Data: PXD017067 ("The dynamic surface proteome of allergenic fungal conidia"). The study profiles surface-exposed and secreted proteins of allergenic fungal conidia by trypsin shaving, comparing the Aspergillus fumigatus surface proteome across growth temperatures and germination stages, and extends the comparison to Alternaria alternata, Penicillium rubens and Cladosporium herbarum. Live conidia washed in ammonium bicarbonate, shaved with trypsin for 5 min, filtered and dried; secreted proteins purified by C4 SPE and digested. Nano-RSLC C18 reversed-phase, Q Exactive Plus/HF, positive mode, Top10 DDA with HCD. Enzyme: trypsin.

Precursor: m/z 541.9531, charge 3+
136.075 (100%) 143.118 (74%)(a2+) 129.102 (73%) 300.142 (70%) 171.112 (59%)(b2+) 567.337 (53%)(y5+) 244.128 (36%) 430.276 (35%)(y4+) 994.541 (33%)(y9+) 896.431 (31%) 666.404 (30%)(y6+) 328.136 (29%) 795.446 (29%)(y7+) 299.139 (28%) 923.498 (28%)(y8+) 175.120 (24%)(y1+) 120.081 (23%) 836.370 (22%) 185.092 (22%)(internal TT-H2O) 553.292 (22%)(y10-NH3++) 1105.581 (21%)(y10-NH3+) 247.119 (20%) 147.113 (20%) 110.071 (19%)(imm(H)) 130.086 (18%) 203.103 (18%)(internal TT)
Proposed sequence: VATTEQAQEVHAALR - medium, 75%; VATTEQAQEVHAAIR - very low, 25%
The sequence fits with Ile and with Leu.
Measured neutral mass: 1622.837 Da